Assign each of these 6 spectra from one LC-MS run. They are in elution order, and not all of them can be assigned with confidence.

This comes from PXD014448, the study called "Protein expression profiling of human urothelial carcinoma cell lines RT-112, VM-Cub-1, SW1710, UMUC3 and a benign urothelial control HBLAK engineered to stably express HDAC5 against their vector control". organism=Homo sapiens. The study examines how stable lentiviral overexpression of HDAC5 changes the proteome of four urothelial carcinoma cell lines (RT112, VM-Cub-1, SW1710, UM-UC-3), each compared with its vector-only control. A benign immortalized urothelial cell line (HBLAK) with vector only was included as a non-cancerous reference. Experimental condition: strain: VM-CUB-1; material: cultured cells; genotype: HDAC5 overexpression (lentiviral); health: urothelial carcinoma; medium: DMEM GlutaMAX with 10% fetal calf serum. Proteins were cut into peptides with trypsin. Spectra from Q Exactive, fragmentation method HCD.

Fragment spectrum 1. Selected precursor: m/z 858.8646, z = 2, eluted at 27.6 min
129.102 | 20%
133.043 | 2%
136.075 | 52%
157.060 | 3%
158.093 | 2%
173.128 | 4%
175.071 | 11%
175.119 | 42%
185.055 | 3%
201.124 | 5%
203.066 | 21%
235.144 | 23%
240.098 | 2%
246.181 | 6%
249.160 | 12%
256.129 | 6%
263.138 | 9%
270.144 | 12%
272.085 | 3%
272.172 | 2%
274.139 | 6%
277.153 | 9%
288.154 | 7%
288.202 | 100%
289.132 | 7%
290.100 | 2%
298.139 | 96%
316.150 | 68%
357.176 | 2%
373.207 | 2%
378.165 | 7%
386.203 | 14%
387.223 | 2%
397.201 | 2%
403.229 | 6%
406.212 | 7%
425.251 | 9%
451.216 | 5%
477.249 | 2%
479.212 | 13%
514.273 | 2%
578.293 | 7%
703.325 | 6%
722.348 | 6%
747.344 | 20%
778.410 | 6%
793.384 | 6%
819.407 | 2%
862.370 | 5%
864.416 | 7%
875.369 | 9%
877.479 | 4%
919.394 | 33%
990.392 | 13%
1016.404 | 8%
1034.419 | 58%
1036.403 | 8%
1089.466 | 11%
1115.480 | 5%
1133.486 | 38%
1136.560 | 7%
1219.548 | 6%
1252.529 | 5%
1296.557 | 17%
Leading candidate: KGGSYTQAASSDSAQGSD [0.50]; else none of these [0.50]
Matched peaks:
mz,ion
722.35,b7
793.38,b8 +A
864.42,b9 +A
203.07,y2-H2O
136.08,Imm-Y

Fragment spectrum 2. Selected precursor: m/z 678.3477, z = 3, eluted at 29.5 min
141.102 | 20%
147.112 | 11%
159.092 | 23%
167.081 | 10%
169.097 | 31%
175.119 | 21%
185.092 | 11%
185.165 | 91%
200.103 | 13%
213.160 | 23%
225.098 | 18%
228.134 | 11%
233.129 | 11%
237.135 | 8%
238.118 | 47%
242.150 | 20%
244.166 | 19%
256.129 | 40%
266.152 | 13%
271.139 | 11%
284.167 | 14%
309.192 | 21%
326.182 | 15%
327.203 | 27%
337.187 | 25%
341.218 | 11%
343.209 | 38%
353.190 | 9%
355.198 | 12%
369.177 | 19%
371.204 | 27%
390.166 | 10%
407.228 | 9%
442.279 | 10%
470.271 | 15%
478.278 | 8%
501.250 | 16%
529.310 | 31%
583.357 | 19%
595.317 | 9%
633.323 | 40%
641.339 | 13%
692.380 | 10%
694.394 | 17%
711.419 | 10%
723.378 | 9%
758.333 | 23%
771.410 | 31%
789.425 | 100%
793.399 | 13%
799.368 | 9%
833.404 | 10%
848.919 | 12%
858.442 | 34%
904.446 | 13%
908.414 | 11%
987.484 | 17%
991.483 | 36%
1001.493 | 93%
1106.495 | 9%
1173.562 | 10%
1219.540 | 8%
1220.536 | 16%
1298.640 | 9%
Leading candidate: unassigned

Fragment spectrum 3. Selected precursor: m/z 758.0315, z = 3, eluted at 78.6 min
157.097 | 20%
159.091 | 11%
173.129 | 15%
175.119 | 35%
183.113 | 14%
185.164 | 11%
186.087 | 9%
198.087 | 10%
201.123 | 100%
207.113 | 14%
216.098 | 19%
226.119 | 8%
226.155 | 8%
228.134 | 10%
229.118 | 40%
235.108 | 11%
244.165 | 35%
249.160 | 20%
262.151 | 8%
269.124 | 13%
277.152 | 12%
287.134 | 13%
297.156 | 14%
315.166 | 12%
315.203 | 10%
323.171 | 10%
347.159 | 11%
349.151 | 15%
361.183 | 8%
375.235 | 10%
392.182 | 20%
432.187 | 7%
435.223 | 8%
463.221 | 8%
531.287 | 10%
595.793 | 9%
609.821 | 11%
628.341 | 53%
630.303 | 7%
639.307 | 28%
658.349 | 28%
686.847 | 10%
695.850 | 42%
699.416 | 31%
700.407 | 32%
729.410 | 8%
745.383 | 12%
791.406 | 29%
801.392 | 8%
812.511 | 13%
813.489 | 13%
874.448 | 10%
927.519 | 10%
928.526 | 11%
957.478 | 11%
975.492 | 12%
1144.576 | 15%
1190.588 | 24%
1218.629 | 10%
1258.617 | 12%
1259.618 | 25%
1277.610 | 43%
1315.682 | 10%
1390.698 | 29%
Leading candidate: LN[Deamidated]TEENKPSHFQALGDDISR [0.30]; else LNTEEN[Deamidated]KPSHFQALGDDISR [0.05]; else none of these [0.65]
Matched peaks (first sequence):
mz,ion
175.12,y1 +R
262.15,y2 +S
375.24,y3 +I
1258.62,y11
229.12,b2 +LN[Deamidated]
201.12,a2

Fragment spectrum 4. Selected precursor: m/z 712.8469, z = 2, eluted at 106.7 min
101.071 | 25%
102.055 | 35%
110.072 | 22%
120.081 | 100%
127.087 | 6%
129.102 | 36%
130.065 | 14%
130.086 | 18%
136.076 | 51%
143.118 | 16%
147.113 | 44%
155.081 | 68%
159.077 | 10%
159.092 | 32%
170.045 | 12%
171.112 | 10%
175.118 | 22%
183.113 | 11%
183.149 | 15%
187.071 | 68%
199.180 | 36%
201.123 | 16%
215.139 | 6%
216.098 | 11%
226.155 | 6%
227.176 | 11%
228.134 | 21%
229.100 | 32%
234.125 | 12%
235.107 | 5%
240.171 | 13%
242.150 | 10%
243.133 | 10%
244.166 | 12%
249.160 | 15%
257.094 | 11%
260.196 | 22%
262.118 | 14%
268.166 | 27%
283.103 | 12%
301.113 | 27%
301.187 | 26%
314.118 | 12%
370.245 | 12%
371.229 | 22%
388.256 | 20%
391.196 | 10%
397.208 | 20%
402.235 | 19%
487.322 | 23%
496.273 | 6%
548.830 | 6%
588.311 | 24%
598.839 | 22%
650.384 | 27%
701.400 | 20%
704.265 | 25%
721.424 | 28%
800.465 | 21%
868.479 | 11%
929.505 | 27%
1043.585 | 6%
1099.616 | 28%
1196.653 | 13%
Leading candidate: no confident match

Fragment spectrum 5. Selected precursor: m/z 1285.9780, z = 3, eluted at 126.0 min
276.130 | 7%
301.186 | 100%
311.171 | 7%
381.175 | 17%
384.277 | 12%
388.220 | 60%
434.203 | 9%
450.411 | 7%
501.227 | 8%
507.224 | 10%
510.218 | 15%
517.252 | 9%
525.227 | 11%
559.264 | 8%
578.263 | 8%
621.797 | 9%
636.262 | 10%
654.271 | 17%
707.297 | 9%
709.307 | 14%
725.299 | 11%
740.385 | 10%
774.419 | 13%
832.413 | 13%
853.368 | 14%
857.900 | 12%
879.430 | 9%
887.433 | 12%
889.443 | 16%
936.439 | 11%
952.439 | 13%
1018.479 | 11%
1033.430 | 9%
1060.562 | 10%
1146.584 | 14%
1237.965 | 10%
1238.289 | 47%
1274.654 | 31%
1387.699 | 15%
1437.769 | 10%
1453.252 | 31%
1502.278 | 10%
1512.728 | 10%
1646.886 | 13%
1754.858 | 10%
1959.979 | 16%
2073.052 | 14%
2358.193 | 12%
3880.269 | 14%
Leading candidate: SGPPGEEAQVASQFIADVIEN[Deamidated]SQIIQKEDLC[Carbamidomethyl]ISPGK [0.70]; else SGPPGEEAQVASQFIADVIENSQ[Deamidated]IIQKEDLC[Carbamidomethyl]ISPGK [0.10]; else none of these [0.20]
Matched peaks (first sequence):
mz,ion
301.19,y3 +PGK
388.22,y4 +S
774.42,y7 +LC[Carbamidomethyl]I
889.44,y8 +D
1018.48,y9 +E
1146.58,y10 +K
1274.65,y11 +Q
1387.70,y12 +I
1959.98,y17
2073.05,y18 +I
2358.19,y21 +ADV
1502.28,y27++
525.23,b6
654.27,b7 +E
725.30,b8 +A
853.37,b9 +Q
952.44,b10 +V
501.23,y9-NH3++
507.22,b6-H2O
636.26,b7-H2O
707.30,b8-H2O
381.18,int. PPGE
434.20,int. ASQF
510.22,int. PPGEE

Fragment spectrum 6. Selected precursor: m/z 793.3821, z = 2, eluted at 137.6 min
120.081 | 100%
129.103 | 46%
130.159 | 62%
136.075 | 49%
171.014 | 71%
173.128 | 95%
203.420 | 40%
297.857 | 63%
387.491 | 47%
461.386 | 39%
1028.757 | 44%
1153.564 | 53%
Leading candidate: KEEEM[Oxidation]RQMFVNK as its M+1 isotope [0.25]; else KEEEMRQM[Oxidation]FVNK as its M+1 isotope [0.15]; else none of these [0.60]
Matched peaks (first sequence):
mz,ion
129.10,y1-H2O
120.08,Imm-F